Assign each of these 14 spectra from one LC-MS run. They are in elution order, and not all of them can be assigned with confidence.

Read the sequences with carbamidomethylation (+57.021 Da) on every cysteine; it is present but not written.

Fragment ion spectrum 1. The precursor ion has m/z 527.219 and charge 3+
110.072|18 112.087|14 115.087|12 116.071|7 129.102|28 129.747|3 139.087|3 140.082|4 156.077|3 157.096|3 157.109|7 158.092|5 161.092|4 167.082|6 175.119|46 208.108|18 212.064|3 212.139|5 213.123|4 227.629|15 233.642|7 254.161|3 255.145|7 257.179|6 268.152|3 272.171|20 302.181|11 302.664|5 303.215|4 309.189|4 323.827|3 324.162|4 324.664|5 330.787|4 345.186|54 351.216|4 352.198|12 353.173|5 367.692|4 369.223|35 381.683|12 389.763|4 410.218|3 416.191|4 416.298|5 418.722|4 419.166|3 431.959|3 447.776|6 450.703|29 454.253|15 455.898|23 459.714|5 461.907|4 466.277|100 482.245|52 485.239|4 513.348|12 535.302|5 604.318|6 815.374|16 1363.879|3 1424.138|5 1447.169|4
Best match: STRHPS(ph)GGSS(ph)PPPR
P(correct): 0.98
Monoisotopic mass: 1578.6341 Da
Fragment ions: 175.119 y1 | 272.171 y2 | 369.223 y3 | 466.277 y4 | 233.642 y4 2+ | 345.186 b3 | 482.245 b4 | 157.109 y1-H2O | 158.092 y1-NH3 | 254.161 y2-H2O | 255.145 y2-NH3 | 351.216 y3-H2O | 352.198 y3-NH3 | 535.302 y5-H3PO4 | 268.152 y5-H3PO4 2+ | 324.664 b6-H3PO4 2+ | 353.173 b7-H3PO4 2+ | 381.683 b8-H3PO4 2+ | 161.092 a2 | 454.253 a4 | 110.072 imm. H | 112.087 imm. R-NH3

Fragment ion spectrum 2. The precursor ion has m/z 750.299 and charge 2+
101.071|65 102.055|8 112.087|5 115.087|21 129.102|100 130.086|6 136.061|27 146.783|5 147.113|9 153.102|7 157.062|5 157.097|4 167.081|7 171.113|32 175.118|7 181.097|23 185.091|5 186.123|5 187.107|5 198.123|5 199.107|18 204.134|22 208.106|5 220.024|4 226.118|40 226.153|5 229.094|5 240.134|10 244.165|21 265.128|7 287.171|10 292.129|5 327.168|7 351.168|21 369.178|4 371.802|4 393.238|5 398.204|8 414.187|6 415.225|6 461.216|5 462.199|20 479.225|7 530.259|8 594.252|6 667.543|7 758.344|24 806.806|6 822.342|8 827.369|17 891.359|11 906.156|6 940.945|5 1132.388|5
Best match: TPQPSS(ph)PMDQM(ox)GK
P(correct): 0.90
Could also be: TPQPS(ph)SPMDQM(ox)GK (0.10)
Monoisotopic mass: 1498.5833 Da
Fragment ions for the first candidate: 147.113 y1 | 204.134 y2 | 351.168 y3 | 479.225 y4 | 594.252 y5 | 822.342 y7 | 199.107 b2 | 327.168 b3 | 129.102 y1-H2O | 130.086 y1-NH3 | 186.123 y2-H2O | 187.107 y2-NH3 | 287.171 y3-CH4SO | 415.225 y4-CH4SO | 461.216 y4-H2O | 462.199 y4-NH3 | 758.344 y7-CH4SO | 891.359 y8-H3PO4 | 181.097 b2-H2O | 1132.388 b10-NH3 | 171.113 a2 | 101.071 imm. Q

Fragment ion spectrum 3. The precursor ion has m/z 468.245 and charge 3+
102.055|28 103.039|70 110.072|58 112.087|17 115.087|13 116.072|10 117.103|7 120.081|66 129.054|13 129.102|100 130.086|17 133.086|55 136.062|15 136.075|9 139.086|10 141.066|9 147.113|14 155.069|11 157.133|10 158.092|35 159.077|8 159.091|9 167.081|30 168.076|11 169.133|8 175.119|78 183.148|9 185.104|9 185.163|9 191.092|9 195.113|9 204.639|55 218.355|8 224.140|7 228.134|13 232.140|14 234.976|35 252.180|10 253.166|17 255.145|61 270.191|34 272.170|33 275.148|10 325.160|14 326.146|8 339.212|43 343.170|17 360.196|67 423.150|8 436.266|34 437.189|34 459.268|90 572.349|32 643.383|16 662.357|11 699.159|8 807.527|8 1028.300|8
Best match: LRS(ph)PPEALVQGR
P(correct): 0.99
Monoisotopic mass: 1401.7130 Da
Fragment ions: 175.119 y1 | 232.140 y2 | 360.196 y3 | 459.268 y4 | 572.349 y5 | 643.383 y6 | 270.191 b2 | 437.189 b3 | 158.092 y1-NH3 | 343.170 y3-NH3 | 252.180 b2-H2O | 253.166 b2-NH3 | 339.212 b3-H3PO4 | 436.266 b4-H3PO4 | 662.357 b6-H3PO4 | 102.055 imm. E | 112.087 imm. R-NH3

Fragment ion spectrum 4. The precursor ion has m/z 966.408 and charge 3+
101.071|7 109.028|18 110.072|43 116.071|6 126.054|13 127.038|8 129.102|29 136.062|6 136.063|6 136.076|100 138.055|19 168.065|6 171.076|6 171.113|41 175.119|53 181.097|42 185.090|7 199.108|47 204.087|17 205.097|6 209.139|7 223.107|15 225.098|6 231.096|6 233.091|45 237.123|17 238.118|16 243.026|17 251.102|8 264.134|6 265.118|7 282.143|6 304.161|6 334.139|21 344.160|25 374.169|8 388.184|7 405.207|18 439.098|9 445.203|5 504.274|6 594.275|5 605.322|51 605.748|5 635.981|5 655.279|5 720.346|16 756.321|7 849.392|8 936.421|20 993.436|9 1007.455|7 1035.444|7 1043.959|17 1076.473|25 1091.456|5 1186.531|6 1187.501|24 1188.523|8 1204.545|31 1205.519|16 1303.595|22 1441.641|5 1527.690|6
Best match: YSTPTYTGGQSESHVQS(ph)ASEDTVTER
P(correct): 0.99
Monoisotopic mass: 2896.2036 Da
Fragment ions: 175.119 y1 | 304.161 y2 | 405.207 y3 | 504.274 y4 | 605.322 y5 | 720.346 y6 | 849.392 y7 | 936.421 y8 | 1007.455 y9 | 251.102 b2 | 388.184 y3-NH3 | 1076.473 y10-H3PO4 | 1204.545 y11-H3PO4 | 1303.595 y12-H3PO4 | 1527.690 y14-H3PO4 | 993.436 y19-H3PO4 2+ | 1043.959 y20-H3PO4 2+ | 233.091 b2-H2O | 334.139 b3-H2O | 223.107 a2 | 171.113 internal TP-CO | 181.097 internal TP-H2O | 199.108 internal TP | 225.098 internal SH | 231.096 internal TE | 237.123 internal TY-CO | 265.118 internal TY | 101.071 imm. Q | 110.072 imm. H | 136.076 imm. Y

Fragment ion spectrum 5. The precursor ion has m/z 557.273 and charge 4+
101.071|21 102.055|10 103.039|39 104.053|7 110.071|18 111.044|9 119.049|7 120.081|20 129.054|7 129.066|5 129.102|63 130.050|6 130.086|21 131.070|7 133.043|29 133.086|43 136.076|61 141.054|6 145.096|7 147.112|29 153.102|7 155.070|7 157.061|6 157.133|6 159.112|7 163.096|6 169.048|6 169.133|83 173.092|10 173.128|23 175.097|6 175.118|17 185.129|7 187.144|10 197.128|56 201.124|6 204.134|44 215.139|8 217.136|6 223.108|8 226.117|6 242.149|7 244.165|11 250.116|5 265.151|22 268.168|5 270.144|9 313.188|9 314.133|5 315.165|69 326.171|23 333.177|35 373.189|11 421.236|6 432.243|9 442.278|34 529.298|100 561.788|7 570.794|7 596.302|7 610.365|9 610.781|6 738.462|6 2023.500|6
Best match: ATIRPAKS(ph)MDSLCSVPVEGK
P(correct): 0.45
Could also be: ATIRPAKSMDS(ph)LCSVPVEGK (0.40); ATIRPAKSMDSLCS(ph)VPVEGK (0.10)
Fragment ions for the first candidate: 147.112 y1 | 204.134 y2 | 333.177 y3 | 432.243 y4 | 529.298 y5 | 265.151 y5 2+ | 173.092 b2 | 442.278 b4 | 610.365 b6 | 738.462 b7 | 129.102 y1-H2O | 130.086 y1-NH3 | 315.165 y3-H2O | 268.168 b3-H2O | 570.794 b11-H3PO4 2+ | 610.781 b11-H2O 2+ | 145.096 a2 | 326.171 internal PVE | 102.055 imm. E | 104.053 imm. M | 133.043 imm. C(cam)

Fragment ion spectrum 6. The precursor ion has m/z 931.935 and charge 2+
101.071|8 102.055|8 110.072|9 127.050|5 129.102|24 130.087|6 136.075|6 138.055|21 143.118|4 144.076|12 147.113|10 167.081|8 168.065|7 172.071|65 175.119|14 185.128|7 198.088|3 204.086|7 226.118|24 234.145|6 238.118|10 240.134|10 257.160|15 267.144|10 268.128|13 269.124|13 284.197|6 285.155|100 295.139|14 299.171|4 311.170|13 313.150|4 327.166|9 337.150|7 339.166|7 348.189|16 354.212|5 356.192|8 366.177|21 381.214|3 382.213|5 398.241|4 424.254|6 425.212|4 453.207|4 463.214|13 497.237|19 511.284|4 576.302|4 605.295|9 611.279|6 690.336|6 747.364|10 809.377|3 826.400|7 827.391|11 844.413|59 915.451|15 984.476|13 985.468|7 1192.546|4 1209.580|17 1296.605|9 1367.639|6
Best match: NGILASPQS(ph)APGNLDNSK
P(correct): 0.95
Monoisotopic mass: 1861.8571 Da
Fragment ions: 147.113 y1 | 234.145 y2 | 348.189 y3 | 463.214 y4 | 576.302 y5 | 690.336 y6 | 747.364 y7 | 844.413 y8 | 915.451 y9 | 172.071 b2 | 285.155 b3 | 398.241 b4 | 129.102 y1-H2O | 130.087 y1-NH3 | 826.400 y8-H2O | 827.391 y8-NH3 | 984.476 y10-H3PO4 | 1209.580 y12-H3PO4 | 605.295 y12-H3PO4 2+ | 1296.605 y13-H3PO4 | 1367.639 y14-H3PO4 | 267.144 b3-H2O | 268.128 b3-NH3 | 381.214 b4-NH3 | 144.076 a2 | 257.160 a3 | 185.128 internal LA | 226.118 internal PQ | 269.124 internal PGN | 284.197 internal GIL | 295.139 internal SPQ-H2O | 313.150 internal SPQ | 497.237 internal PGNLD | 611.279 internal PGNLDN | 101.071 imm. Q

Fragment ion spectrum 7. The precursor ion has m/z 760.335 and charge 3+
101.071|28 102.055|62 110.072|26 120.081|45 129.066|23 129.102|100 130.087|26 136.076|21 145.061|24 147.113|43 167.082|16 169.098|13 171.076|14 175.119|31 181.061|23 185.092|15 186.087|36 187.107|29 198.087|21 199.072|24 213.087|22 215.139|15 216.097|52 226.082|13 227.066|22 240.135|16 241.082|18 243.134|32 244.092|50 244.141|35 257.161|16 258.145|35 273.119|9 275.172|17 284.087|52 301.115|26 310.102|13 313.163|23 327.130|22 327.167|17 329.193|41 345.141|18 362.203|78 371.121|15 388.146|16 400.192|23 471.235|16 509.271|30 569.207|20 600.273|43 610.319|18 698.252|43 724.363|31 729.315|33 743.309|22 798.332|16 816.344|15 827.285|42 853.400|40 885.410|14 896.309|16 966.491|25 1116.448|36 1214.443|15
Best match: RSS(ph)SAEESGQDVLENTFSQK
P(correct): 0.65
Could also be: RSSS(ph)AEESGQDVLENTFSQK (0.20); RS(ph)SSAEESGQDVLENTFSQK (0.15)
Fragment ions for the first candidate: 147.113 y1 | 275.172 y2 | 362.203 y3 | 509.271 y4 | 610.319 y5 | 724.363 y6 | 853.400 y7 | 966.491 y8 | 244.141 b2 | 569.207 b5 | 698.252 b6 | 827.285 b7 | 1214.443 b11 | 129.102 y1-H2O | 130.087 y1-NH3 | 257.161 y2-H2O | 258.145 y2-NH3 | 313.163 b3-H3PO4 | 400.192 b4-H3PO4 | 471.235 b5-H3PO4 | 600.273 b6-H3PO4 | 729.315 b7-H3PO4 | 816.344 b8-H3PO4 | 896.309 b8-H2O | 1116.448 b11-H3PO4 | 145.061 internal SG | 186.087 internal GQ | 198.087 internal NT-H2O | 215.139 internal LE-CO | 216.097 internal NT | 243.134 internal LE | 244.092 internal QD | 273.119 internal SGQ | 301.115 internal GQD | 327.130 internal ENT-H2O | 345.141 internal ENT | 388.146 internal SGQD | 101.071 imm. Q | 102.055 imm. E | 120.081 imm. F

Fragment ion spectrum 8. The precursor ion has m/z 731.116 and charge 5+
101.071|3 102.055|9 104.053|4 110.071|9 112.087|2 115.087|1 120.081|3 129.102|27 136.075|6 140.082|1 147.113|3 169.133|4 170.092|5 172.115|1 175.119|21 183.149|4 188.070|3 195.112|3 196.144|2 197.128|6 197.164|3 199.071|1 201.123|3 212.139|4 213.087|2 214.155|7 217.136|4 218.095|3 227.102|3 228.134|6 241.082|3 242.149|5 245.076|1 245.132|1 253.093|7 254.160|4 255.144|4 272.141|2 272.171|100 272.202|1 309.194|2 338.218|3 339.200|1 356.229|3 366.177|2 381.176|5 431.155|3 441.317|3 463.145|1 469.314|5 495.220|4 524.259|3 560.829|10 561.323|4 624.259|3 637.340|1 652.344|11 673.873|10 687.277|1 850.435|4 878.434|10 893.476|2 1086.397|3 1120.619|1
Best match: KVQIPVSRPDPEPVS(ph)DNEEDS(ph)YDEEIHDPR
P(correct): 0.35
Could also be: KVQIPVSRPDPEPVSDNEEDS(ph)Y(ph)DEEIHDPR (0.25); KVQIPVSRPDPEPVS(ph)DNEEDSY(ph)DEEIHDPR (0.25)
Fragment ions for the first candidate: 175.119 y1 | 272.171 y2 | 524.259 y4 | 637.340 y5 | 356.229 b3 | 469.314 b4 | 560.829 b10 2+ | 673.873 b12 2+ | 254.160 y2-H2O | 255.144 y2-NH3 | 338.218 b3-H2O | 339.200 b3-NH3 | 441.317 a4 | 169.133 internal PV-CO | 197.128 internal PV | 213.087 internal PD | 214.155 internal QI-CO | 227.102 internal PE | 228.134 internal VQ | 242.149 internal QI | 245.076 internal ED | 253.093 internal HD | 366.177 internal IHD | 495.220 internal EIHD | 652.344 internal PVSRPD | 101.071 imm. Q | 102.055 imm. E | 110.071 imm. H | 112.087 imm. R-NH3 | 136.075 imm. Y

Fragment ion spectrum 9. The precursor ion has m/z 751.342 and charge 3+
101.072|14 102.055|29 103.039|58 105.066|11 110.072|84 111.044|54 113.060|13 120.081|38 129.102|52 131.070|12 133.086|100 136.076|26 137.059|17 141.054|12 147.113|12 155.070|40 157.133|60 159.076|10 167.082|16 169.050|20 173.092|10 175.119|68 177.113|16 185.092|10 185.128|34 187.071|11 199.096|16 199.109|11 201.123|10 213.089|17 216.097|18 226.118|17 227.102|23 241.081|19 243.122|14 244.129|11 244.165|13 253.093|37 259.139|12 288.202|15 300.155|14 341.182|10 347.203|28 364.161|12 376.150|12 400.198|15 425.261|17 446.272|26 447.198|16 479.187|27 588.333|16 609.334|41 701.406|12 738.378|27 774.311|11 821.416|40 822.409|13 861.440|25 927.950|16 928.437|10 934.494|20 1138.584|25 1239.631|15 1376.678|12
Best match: IADPEHDHTGFLT(ph)EYVATR
P(correct): 0.99
Monoisotopic mass: 2250.9947 Da
Fragment ions: 175.119 y1 | 347.203 y3 | 446.272 y4 | 609.334 y5 | 738.378 y6 | 185.128 b2 | 300.155 b3 | 259.139 y2-NH3 | 821.416 y7-H3PO4 | 934.494 y8-H3PO4 | 1138.584 y10-H3PO4 | 1239.631 y11-H3PO4 | 157.133 a2 | 364.161 internal PEH | 479.187 internal DPEH | 102.055 imm. E | 110.072 imm. H | 120.081 imm. F | 136.076 imm. Y

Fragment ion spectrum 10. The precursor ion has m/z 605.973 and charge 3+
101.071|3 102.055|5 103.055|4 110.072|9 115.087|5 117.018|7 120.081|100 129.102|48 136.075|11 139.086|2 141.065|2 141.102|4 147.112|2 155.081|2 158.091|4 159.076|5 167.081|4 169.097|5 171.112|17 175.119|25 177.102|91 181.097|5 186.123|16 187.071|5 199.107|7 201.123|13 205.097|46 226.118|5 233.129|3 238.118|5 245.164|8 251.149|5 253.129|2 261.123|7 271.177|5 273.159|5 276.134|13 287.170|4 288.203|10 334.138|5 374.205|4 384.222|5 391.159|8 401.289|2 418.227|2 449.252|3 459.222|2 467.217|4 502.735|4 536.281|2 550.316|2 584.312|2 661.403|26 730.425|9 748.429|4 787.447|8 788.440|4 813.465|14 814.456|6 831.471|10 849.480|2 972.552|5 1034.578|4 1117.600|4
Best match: GFADIPTGKTS(ph)PYILR
P(correct): 0.55
Could also be: GFADIPT(ph)GKTSPYILR (0.35); GFADIPTGKT(ph)SPYILR (0.10)
Fragment ions for the first candidate: 175.119 y1 | 288.203 y2 | 401.289 y3 | 661.403 y5 | 205.097 b2 | 276.134 b3 | 391.159 b4 | 158.091 y1-NH3 | 271.177 y2-NH3 | 730.425 y6-H3PO4 | 831.471 y7-H3PO4 | 177.102 a2 | 141.065 internal TG-H2O | 159.076 internal TG | 171.112 internal PT-CO | 181.097 internal PT-H2O | 186.123 internal GK | 187.071 internal AD | 199.107 internal PT | 233.129 internal PY-CO | 261.123 internal PY | 287.170 internal TGK | 334.138 internal FAD | 374.205 internal PYI | 384.222 internal PTGK | 120.081 imm. F | 136.075 imm. Y

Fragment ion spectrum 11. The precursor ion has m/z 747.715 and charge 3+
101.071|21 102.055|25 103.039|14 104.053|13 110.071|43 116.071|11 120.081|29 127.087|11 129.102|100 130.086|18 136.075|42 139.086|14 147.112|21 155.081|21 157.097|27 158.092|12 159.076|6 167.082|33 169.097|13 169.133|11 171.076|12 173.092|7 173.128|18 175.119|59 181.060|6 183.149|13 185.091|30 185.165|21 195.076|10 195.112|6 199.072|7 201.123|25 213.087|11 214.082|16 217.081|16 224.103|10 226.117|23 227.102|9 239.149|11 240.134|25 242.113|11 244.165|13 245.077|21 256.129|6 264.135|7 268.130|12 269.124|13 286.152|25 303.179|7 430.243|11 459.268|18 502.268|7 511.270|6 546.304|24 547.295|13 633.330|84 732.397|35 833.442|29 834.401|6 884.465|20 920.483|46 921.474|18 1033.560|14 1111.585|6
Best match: SGS(ph)PGRVLTTTALSTVSSGVQR
P(correct): 0.70
Could also be: S(ph)GSPGRVLTTTALSTVSSGVQR (0.25)
Fragment ions for the first candidate: 175.119 y1 | 303.179 y2 | 459.268 y4 | 546.304 y5 | 633.330 y6 | 732.397 y7 | 833.442 y8 | 920.483 y9 | 1033.560 y10 | 834.401 b8 | 158.092 y1-NH3 | 286.152 y2-NH3 | 214.082 b3-H3PO4 | 101.071 imm. Q

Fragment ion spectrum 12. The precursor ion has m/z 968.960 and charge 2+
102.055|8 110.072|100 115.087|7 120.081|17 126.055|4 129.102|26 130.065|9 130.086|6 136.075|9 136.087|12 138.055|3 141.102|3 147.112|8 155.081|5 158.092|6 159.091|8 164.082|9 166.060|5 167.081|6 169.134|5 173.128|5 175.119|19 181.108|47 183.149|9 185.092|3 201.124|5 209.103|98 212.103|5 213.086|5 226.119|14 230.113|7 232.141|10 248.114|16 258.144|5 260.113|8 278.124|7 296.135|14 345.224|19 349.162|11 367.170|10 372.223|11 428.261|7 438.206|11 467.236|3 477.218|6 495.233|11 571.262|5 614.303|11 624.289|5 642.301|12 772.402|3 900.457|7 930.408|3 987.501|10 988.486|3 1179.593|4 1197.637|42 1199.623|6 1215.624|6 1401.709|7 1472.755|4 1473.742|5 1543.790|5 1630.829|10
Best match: HASAAGFPLSGAASWT(ph)LGR
P(correct): 0.70
Could also be: HASAAGFPLSGAAS(ph)WTLGR (0.20)
Fragment ions for the first candidate: 175.119 y1 | 232.141 y2 | 345.224 y3 | 209.103 b2 | 296.135 b3 | 367.170 b4 | 438.206 b5 | 495.233 b6 | 642.301 b7 | 158.092 y1-NH3 | 428.261 y4-H3PO4 | 772.402 y7-H3PO4 | 987.501 y10-H3PO4 | 1197.637 y12-H3PO4 | 1472.755 y15-H3PO4 | 1543.790 y16-H3PO4 | 1630.829 y17-H3PO4 | 278.124 b3-H2O | 349.162 b4-H2O | 477.218 b6-H2O | 624.289 b7-H2O | 181.108 a2 | 467.236 a6 | 614.303 a7 | 173.128 internal LS-CO | 201.124 internal LS | 212.103 internal ASA-H2O | 230.113 internal ASA | 258.144 internal LSG | 110.072 imm. H | 120.081 imm. F | 159.091 imm. W

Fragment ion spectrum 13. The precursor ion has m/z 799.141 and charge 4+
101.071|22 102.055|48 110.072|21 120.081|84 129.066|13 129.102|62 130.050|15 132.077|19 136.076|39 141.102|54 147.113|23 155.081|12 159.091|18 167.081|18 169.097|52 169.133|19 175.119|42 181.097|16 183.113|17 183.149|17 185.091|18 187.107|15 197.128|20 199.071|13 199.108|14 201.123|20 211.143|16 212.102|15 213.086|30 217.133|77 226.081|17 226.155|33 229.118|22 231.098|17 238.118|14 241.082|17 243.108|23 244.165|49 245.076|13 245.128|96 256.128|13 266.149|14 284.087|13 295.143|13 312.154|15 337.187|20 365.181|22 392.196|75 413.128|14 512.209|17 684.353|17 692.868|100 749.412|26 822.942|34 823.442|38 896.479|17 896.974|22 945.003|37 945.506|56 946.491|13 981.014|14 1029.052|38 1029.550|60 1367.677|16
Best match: NQGET(ph)PTTEVPAPFFLPASLSANNTPTRR
P(correct): 0.80
Could also be: NQGETPTT(ph)EVPAPFFLPASLSANNTPTRR (0.05)
Fragment ions for the first candidate: 175.119 y1 | 692.868 y13 2+ | 749.412 y14 2+ | 822.942 y15 2+ | 896.479 y16 2+ | 945.003 y17 2+ | 1029.052 y19 2+ | 243.108 b2 | 684.353 y13-NH3 2+ | 226.081 b2-NH3 | 512.209 b5-H3PO4 | 238.118 internal PAS-H2O | 256.128 internal PAS | 266.149 internal PAP | 392.196 internal PFF | 101.071 imm. Q | 102.055 imm. E | 120.081 imm. F | 823.442 y15 2+ iso1 | 896.974 y16 2+ iso1 | 945.506 y17 2+ iso1 | 1029.550 y19 2+ iso1

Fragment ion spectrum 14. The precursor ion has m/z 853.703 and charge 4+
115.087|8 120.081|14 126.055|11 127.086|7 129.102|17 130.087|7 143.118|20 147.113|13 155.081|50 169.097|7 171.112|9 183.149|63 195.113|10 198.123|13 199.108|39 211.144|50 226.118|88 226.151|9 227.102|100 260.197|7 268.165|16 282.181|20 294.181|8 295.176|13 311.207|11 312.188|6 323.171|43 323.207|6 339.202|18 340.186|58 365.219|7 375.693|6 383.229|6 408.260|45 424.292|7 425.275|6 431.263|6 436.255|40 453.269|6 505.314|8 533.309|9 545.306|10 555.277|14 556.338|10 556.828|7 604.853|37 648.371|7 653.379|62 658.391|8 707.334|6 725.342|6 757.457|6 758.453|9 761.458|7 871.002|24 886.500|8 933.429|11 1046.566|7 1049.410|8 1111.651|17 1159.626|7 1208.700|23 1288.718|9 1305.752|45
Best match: GIPLATGDTS(ph)PEPELLPGAPLPPPKEVINGNIK
P(correct): 0.70
Could also be: GIPLAT(ph)GDTSPEPELLPGAPLPPPKEVINGNIK (0.10); GIPLATGDT(ph)SPEPELLPGAPLPPPKEVINGNIK (0.10)
Fragment ions for the first candidate: 147.113 y1 | 260.197 y2 | 431.263 y4 | 545.306 y5 | 658.391 y6 | 757.457 y7 | 886.500 y8 | 1111.651 y10 | 1208.700 y11 | 604.853 y11 2+ | 1305.752 y12 | 653.379 y12 2+ | 758.453 y14 2+ | 871.002 y17 2+ | 171.112 b2 | 268.165 b3 | 129.102 y1-H2O | 130.087 y1-NH3 | 1288.718 y12-NH3 | 143.118 a2 | 226.118 internal PGA | 282.181 internal PLA | 323.171 internal PGAP | 323.207 internal PPK | 339.202 internal LPGA | 340.186 internal PEL | 383.229 internal PLAT | 436.255 internal PGAPL | 453.269 internal PELL | 533.309 internal PGAPLP | 555.277 internal PLATGD | 648.371 internal PPPKEV

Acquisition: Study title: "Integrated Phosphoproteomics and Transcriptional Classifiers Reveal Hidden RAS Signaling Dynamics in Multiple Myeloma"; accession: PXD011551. The sample is from Homo sapiens. Recorded for this sample: health: multiple myeloma; strain: MM.1S; extract: phosphopeptide enrichment (Fe3+-IMAC). The digestion used trypsin. Fragment spectra were generated by HCD and measured on Q Exactive Plus.